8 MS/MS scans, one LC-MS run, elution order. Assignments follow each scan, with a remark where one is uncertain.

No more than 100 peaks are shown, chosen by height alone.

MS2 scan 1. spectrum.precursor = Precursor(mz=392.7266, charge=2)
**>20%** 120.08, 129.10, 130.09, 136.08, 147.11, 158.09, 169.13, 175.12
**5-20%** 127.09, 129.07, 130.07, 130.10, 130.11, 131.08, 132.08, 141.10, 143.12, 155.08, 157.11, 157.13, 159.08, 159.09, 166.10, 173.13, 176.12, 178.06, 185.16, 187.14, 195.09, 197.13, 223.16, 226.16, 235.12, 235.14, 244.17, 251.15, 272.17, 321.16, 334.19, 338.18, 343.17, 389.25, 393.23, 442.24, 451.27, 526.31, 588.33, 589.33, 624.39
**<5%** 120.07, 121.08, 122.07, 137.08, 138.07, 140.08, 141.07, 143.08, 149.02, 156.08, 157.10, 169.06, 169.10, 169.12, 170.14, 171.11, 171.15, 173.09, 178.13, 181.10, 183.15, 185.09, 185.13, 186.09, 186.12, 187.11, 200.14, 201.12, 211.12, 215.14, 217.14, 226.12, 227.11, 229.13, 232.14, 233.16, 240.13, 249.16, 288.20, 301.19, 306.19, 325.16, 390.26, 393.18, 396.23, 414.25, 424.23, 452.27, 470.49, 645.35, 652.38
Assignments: nothing assigned
Possible peptides: none found
Observed mass: 783.439 Da

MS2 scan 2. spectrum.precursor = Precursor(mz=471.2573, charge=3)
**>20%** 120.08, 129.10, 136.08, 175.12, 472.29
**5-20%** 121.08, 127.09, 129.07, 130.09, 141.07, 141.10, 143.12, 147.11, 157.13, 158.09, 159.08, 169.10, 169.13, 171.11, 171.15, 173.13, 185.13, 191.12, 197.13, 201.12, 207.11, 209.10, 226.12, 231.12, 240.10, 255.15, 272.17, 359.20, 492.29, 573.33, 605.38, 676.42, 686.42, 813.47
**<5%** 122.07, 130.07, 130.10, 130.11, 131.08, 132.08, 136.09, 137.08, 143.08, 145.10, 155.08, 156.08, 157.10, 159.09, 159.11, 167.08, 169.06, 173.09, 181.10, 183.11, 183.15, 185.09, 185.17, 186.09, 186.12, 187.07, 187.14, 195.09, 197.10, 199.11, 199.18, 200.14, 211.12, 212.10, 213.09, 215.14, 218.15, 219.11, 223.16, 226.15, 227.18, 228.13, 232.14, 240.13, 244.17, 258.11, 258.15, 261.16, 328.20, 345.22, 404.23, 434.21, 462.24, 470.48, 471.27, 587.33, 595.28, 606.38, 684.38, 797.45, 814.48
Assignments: 120.08: imm F | 121.08: imm F+i | 158.09: y1-NH3 | 175.12: y1 | 191.12: a2 | 219.11: b2 | 232.14: y2 | 328.20: y3-NH3 | 345.22: y3 | 492.29: y4 | 605.38: y5 | 606.38: y5+i | 676.42: y6 | 813.47: y7 | 814.48: y7+i
Possible peptides:
1) FADKHHALFLGR (confidence 95%)
Mods: none; Share of listed intensity explained: 29%; Backbone bonds with an ion: 8 of 11; Observed mass: 1410.750 Da; Residues the ladder does not order: F1-A2, D3-H5

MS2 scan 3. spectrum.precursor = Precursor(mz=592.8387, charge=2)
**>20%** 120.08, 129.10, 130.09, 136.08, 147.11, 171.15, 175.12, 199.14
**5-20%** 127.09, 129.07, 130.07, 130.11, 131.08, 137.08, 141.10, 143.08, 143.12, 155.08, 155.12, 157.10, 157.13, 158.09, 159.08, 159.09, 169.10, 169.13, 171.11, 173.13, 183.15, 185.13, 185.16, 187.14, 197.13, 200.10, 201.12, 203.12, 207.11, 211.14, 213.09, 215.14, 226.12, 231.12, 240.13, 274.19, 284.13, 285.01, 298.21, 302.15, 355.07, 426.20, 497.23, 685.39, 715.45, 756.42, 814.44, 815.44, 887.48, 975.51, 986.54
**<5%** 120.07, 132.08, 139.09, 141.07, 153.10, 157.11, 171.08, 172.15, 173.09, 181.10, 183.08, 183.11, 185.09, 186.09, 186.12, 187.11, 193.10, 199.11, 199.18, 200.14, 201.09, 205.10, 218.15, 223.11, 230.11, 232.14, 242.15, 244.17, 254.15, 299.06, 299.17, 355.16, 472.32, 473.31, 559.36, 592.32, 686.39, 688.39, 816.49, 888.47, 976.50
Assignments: nothing assigned
Possible peptides: unidentified
Observed mass: 1183.663 Da

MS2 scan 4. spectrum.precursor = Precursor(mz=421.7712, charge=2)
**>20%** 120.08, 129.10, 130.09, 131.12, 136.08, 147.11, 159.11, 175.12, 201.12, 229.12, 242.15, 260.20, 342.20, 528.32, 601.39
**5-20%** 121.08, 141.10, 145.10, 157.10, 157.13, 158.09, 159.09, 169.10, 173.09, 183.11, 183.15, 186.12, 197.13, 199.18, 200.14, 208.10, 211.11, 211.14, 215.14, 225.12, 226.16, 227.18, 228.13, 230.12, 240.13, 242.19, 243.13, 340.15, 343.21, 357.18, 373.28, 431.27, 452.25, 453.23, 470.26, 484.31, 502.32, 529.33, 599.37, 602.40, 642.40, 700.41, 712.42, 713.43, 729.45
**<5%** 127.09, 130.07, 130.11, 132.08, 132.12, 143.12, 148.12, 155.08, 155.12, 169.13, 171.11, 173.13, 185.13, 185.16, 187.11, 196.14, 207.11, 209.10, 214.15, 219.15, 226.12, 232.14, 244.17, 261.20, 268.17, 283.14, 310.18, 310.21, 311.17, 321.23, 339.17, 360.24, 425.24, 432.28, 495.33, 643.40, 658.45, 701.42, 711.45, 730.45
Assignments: 129.10: y1-H2O | 130.09: y1-NH3 | 130.11: y1-H2O+i | 147.11: y1 | 148.12: y1+i | 214.15: a2 | 225.12: b2-NH3 | 242.15: b2 | 242.19: y2-H2O | 260.20: y2 | 261.20: y2+i | 339.17: int. QVE-H2O | 342.20: int. VEL | 343.21: int. VEL+i | 357.18: int. QVE | 373.28: y3 | 452.25: b4-H2O | 453.23: b4-NH3 | 470.26: b4 | 484.31: y4-H2O | 502.32: y4 | 601.39: y5 | 712.42: y6-NH3 | 713.43: y6-NH3+i | 729.45: y6 | 730.45: y6+i
Possible peptides:
1) LQVELLK (confidence 95%)
Mods: none; Share of listed intensity explained: 40%; Backbone bonds with an ion: 6 of 6; Observed mass: 841.528 Da; Residues the ladder does not order: none

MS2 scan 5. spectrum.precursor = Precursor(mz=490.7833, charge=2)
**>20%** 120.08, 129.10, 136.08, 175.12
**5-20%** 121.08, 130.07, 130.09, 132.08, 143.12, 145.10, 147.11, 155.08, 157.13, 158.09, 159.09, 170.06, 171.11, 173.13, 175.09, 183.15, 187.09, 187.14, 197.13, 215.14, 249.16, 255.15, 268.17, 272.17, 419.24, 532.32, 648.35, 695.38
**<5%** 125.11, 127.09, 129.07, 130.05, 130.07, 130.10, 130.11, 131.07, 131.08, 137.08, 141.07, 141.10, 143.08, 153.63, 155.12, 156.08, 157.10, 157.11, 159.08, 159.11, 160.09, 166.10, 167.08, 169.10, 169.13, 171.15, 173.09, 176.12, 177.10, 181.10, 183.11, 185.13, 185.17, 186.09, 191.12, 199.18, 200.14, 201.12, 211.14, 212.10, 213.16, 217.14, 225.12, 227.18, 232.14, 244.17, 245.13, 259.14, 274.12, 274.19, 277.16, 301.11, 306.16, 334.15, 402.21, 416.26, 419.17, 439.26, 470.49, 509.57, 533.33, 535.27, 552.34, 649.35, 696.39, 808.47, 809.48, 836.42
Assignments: 120.08: imm F | 121.08: imm F+i | 136.08: imm Y | 137.08: imm Y+i | 145.10: a2 | 155.08: b2-H2O | 157.11: y1-H2O | 158.09: y1-NH3 | 173.09: b2 | 175.12: y1 | 176.12: y1+i | 255.15: y2-NH3 | 268.17: b3-H2O | 272.17: y2 | 402.21: y3-NH3 | 419.24: y3 | 532.32: y4 | 533.33: y4+i | 695.38: y5 | 696.39: y5+i | 808.47: y6 | 809.48: y6+i
Possible peptides:
1) ATLYLFPR (confidence 90%)
Mods: none; Share of listed intensity explained: 42%; Backbone bonds with an ion: 6 of 7; Observed mass: 979.552 Da; Residues the ladder does not order: A1-T2

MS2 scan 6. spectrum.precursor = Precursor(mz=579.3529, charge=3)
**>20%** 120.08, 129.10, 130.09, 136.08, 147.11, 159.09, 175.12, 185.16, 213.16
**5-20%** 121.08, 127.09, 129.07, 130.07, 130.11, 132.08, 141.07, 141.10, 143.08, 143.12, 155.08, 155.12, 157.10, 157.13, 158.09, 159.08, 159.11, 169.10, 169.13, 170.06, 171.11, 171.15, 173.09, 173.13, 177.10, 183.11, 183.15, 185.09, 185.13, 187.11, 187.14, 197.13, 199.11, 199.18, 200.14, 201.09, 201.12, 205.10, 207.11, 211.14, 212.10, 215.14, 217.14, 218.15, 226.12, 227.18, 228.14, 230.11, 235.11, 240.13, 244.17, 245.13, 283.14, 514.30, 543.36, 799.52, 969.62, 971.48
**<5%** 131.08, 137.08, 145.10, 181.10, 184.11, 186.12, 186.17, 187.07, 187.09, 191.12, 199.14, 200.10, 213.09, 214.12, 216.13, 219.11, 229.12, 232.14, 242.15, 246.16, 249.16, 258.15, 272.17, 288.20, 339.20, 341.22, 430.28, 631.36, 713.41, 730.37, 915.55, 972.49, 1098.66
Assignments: 158.09: y1-NH3 | 175.12: y1 | 185.16: a2 | 186.17: a2+i | 213.16: b2 | 246.16: y2 | 430.28: y4 | 543.36: y5 | 799.52: y7 | 969.62: y9 | 1098.66: y10
Possible peptides:
1) VLVPTQEAVQKLIAAR (confidence 85%)
Mods: none; Share of listed intensity explained: 14%; Backbone bonds with an ion: 8 of 15; Observed mass: 1735.037 Da; Residues the ladder does not order: V1-L2, V3-Q6, A8-V9, Q10-K11, I13-A14

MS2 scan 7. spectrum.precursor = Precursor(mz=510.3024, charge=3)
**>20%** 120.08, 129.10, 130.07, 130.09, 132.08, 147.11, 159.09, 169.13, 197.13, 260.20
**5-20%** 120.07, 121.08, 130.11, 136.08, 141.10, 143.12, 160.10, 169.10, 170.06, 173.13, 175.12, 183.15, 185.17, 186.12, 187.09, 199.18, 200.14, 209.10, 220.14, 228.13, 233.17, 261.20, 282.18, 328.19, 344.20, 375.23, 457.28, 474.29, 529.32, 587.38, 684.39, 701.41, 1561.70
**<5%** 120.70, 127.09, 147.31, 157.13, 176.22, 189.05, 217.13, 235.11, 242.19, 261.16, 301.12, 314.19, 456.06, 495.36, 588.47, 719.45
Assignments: 120.08: imm F | 121.08: imm F+i | 129.10: y1-H2O | 130.09: y1-NH3 | 130.11: y1-H2O+i | 147.11: y1 | 159.09: imm W | 160.10: imm W+i | 169.10: b2-NH3 | 169.13: int. PV-CO | 186.12: b2 | 197.13: int. PV | 200.14: int. NL-CO | 228.13: int. NL | 233.17: int. FL-CO | 242.19: y2-H2O | 260.20: y2 | 261.16: int. FL | 261.20: y2+i | 328.19: int. LVD | 344.20: int. PVF | 375.23: y3 | 457.28: int. PVFL | 474.29: y4 | 529.32: b5 | 587.38: y5 | 684.39: y6-NH3 | 701.41: y6
Possible peptides:
1) GKPVFLWNLVDLK (confidence 98%)
Mods: none; Share of listed intensity explained: 69%; Backbone bonds with an ion: 8 of 12; Observed mass: 1527.885 Da; Residues the ladder does not order: G1-K2, P3-F5, L6-W7

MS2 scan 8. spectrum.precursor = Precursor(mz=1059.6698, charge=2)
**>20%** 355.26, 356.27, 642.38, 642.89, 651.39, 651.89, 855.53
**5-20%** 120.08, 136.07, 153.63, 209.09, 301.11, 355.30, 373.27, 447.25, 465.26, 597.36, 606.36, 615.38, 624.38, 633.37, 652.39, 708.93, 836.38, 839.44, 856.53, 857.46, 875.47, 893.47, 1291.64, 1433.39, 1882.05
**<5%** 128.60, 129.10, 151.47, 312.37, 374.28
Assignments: nothing assigned
Possible peptides: none found
Observed mass: 2117.325 Da

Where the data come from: An enrichment culture of polyphosphate accumulating organisms (dominated by Ca. Accumulibacter and Dechloromonas) was grown in an anaerobic-aerobic sequencing batch reactor simulating enhanced biological phosphate removal. The carbon source was switched to uniformly 13C-labelled acetate for 32 cycles (8 days), and biomass was sampled at the end of aerobic phases to follow 13C incorporation into extracellular polymeric substance proteins and estimate protein turnover. Sample conditions: organism: polyphosphate accumulating organism enrichment (Ca. Accumulibacter, Dechloromonas); material: extracellular polymeric substances of enrichment biomass; treatment: 13C-acetate labelling; medium: mineral medium with acetate and yeast extract; setting: anaerobic-aerobic sequencing batch reactor, end of aerobic phase; extract: alkaline EPS extraction (0.1 M NaOH, 80 °C). Proteins were proteolysed with trypsin. Fragmentation: HCD; instrument: Q Exactive.